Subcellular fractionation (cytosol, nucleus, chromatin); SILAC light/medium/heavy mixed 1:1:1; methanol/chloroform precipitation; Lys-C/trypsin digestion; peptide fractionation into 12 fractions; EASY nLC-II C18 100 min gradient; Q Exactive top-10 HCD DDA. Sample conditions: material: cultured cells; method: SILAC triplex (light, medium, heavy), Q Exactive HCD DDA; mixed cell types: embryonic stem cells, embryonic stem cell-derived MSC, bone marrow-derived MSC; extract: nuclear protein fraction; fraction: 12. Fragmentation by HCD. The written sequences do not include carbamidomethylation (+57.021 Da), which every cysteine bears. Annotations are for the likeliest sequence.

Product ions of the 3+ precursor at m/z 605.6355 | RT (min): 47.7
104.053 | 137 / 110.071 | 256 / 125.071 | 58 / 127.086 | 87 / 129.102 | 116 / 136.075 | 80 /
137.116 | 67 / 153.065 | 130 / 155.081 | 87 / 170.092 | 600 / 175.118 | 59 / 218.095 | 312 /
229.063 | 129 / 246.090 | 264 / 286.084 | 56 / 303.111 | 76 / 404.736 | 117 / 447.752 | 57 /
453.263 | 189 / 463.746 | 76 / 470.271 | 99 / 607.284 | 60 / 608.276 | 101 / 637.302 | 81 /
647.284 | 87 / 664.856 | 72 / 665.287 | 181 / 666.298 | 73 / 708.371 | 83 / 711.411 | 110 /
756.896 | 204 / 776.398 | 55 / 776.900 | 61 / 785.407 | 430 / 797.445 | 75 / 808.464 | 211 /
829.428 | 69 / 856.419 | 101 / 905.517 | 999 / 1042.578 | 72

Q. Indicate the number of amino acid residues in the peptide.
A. Peptide length = 17 residues.

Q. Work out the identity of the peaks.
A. 175.118 y1 +R, 711.411 y6, 808.464 y7 +P, 404.736 y7^2+, 905.517 y8 +P, 453.263 y8^2+, 1042.578 y9 +H, 664.856 y12^2+ +GQT, 708.371 y13^2+ +S, 756.896 y14^2+ +P, 785.407 y15^2+ +G, 246.090 b2 +NM, 303.111 b3 +G, 776.398 y15-H2O^2+, 776.900 y15-NH3^2+, 229.063 b2-NH3, 286.084 b3-NH3, 218.095 a2, 127.086 internal GP-CO, 155.081 internal GP, 608.276 internal PSGQTH, 104.053 imm. M, 110.071 imm. H

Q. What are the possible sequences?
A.
  NMGPSGQTHPPPQTLPR 0.99